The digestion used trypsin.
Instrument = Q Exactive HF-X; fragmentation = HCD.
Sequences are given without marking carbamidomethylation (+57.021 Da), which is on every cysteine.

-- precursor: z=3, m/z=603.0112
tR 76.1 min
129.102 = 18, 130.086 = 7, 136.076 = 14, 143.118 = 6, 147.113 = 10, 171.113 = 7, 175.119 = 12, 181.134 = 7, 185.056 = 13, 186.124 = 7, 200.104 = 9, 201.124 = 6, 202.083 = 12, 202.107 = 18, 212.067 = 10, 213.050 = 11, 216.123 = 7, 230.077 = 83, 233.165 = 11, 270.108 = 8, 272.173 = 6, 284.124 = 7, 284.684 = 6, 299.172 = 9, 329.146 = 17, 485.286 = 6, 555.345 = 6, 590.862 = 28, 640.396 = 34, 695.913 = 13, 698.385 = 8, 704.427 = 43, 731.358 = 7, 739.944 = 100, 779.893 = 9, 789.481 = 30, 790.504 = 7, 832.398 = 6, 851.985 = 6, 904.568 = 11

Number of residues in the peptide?
The peptide is 16 residues long.

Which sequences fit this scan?
DNVAQVAVLEVLQRPR
Assignment confidence: very strong

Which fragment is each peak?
{"internal-VA-CO": 143.118, "internal-VA": 171.113, "y1": 175.119, "internal-AQ": 200.104, "a2": 202.083, "b2-H2O": 212.067, "b2-NH3": 213.050, "b2": 230.077, "y2": 272.173, "internal-VAQ": 299.172, "b3": 329.146, "y9^2": 555.345, "y10^2": 590.862, "y11^2": 640.396, "y12-NH3^2": 695.913, "y12^2": 704.427, "y13^2": 739.944, "y14^2": 789.481}

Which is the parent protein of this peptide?
Endonuclease/exonuclease/phosphatase domain-containing protein (Esi_0519_0009, D7G3Q4), residues 446 to 461.

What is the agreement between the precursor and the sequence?
Referenced to the computed m/z of 603.0110, the error is +0.3 ppm.